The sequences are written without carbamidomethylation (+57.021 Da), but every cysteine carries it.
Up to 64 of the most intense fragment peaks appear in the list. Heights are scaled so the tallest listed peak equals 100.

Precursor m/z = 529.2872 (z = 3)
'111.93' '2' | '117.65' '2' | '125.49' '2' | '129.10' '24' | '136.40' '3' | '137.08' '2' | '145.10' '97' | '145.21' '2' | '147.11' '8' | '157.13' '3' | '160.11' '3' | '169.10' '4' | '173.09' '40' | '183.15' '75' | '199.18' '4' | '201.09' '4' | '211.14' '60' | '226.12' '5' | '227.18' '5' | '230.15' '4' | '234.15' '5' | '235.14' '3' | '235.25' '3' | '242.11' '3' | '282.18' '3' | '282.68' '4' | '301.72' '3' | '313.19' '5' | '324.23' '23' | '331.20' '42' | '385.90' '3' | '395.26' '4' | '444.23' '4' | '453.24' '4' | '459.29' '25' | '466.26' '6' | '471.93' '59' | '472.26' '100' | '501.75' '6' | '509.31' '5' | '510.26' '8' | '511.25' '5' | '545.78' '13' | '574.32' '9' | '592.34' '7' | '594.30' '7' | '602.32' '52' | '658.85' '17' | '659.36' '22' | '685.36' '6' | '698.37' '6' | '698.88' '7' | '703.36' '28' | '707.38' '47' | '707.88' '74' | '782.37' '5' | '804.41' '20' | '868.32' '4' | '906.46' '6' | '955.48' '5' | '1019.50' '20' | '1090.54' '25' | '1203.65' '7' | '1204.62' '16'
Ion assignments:
- y1 +K, 147.11
- y2 +S, 234.15
- y3 +P, 331.20
- y4 +K, 459.29
- y4 2+, 230.15
- y5 +D, 574.32
- y6 +E, 703.36
- y7 +T, 804.41
- y8 2+ +T, 453.24
- y9 +N, 1019.50
- y9 2+, 510.26
- y10 +A, 1090.54
- y10 2+, 545.78
- y11 2+ +L, 602.32
- y12 2+ +L, 658.85
- y13 2+ +P, 707.38
- y13 3+, 471.93
- b2 +TA, 173.09
- y1-H2O, 129.10
- y3-H2O, 313.19
- y8-H2O 2+, 444.23
- y13-H2O 2+, 698.37
- y13-NH3 2+, 698.88
- a2, 145.10
- internal AP, 169.10
- internal PL-CO, 183.15
- internal LL-CO, 199.18
- internal PL, 211.14
- internal LL, 227.18
- internal APL, 282.18
- internal PLL, 324.23
- internal APLL, 395.26
- internal PLLAN, 509.31
- y13 3+ iso1, 472.26
- y12 2+ iso1, 659.36
- y13 2+ iso1, 707.88
Match: TAPLLANTTEDKPSK, 99%
Elemental formula: C68H116N18O25; Theoretical neutral mass: 1584.8359 Da; Error: +2.4 ppm; Intensity explained: 88%; Source protein: Serine/threonine-protein phosphatase 4 regulatory subunit 3A (PPP4R3A, Q6IN85); Position in protein: 486-500; Order not shown by the fragments: T1-A2

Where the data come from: Source organism: Homo sapiens. Fragmentation method: HCD.